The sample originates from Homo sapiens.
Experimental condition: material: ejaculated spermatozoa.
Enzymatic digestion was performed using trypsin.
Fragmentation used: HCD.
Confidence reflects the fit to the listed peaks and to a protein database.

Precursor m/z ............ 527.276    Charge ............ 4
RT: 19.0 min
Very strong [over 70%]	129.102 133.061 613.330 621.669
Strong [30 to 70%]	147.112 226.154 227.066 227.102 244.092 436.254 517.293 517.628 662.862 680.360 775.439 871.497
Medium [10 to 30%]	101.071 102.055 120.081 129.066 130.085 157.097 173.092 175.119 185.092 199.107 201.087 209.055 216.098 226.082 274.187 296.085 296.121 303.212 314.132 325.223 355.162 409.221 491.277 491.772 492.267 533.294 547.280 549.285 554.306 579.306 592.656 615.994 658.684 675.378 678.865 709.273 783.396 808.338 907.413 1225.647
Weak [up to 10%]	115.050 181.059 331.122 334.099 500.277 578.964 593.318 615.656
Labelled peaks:
147.112,y1 +K
303.212,y2 +R
547.280,y4 +ED
675.378,y5 +K
871.497,y7 +PV
436.254,y7^2+
500.277,y8^2+ +Q
1225.647,y10 +PE
613.330,y10^2+
409.221,y10^3+
662.862,y11^2+ +V
775.439,y13^2+ +PK
517.293,y13^3+
592.656,y15^3+ +PE
621.669,y16^3+ +S
244.092,b2 +DQ
331.122,b3 +S
129.102,y1-H2O
130.085,y1-NH3
491.277,y8-H2O^2+
491.772,y8-NH3^2+
226.082,b2-H2O
227.066,b2-NH3
216.098,a2
157.097,int(SP-CO)
185.092,int(SP)
199.107,int(PE-CO)
226.154,int(PK)
227.102,int(PE)
296.121,int(SPE-H2O)
314.132,int(SPE)
325.223,int(PKV)
355.162,int(PEQ)
101.071,imm(Q)
102.055,imm(E)
517.628,y13^3+ M+1
Potential peptides: {"DQSPEPKVPEQPVKEDRK": 0.99}
Modified residues: none | Formula: C90H148N26O32 | Taxon: Homo sapiens | Observed mass: 2105.075 Da | Order not shown by the fragments: D1-Q2, P4-E5, P6-K7, P9-E10, P12-V13, E15-D16